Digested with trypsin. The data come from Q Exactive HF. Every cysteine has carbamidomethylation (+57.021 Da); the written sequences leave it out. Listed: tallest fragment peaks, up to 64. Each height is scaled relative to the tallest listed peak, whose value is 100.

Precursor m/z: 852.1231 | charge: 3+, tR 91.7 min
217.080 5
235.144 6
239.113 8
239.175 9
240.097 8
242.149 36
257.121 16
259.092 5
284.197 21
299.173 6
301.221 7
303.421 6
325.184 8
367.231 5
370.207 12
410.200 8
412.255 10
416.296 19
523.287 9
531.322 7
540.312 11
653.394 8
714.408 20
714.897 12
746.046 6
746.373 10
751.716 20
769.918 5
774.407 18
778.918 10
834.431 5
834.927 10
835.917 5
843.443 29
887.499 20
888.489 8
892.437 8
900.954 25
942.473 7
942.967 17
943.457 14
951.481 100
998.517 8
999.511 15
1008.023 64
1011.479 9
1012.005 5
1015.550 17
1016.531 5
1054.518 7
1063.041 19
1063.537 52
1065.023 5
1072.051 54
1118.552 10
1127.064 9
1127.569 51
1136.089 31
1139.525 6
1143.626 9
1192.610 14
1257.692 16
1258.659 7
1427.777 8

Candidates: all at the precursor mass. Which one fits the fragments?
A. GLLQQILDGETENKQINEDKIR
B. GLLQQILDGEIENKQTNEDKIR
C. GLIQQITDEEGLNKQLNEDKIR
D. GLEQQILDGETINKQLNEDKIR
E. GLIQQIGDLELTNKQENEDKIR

Answer: C, GLIQQITDEEGLNKQLNEDKIR.

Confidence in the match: confident
Peak labels:
m/z 217.080: int. TD
m/z 242.149: int. IQ
m/z 259.092: int. EE
m/z 284.197: b3
m/z 370.207: int. IQQ
m/z 412.255: b4
m/z 416.296: y3
m/z 523.287: b5-NH3
m/z 531.322: y4
m/z 540.312: b5
m/z 653.394: b6
m/z 714.408: y12²⁺
m/z 769.918: y13-H2O²⁺
m/z 774.407: y6
m/z 778.918: y13²⁺
m/z 834.431: b15²⁺
m/z 834.927: y14-NH3²⁺
m/z 843.443: y14²⁺
m/z 887.499: y7
m/z 892.437: y15-NH3²⁺
m/z 900.954: y15²⁺
m/z 942.473: y16-H2O²⁺
m/z 942.967: y16-NH3²⁺
m/z 951.481: y16²⁺
m/z 998.517: b9
m/z 999.511: y17-NH3²⁺
m/z 1008.023: y17²⁺
m/z 1015.550: y8
m/z 1063.041: y18-H2O²⁺
m/z 1063.537: y18-NH3²⁺
m/z 1072.051: y18²⁺
m/z 1127.064: y19-H2O²⁺
m/z 1127.569: b10
m/z 1136.089: y19²⁺
m/z 1143.626: y9
m/z 1192.610: y20²⁺
m/z 1257.692: y10
m/z 1427.777: y12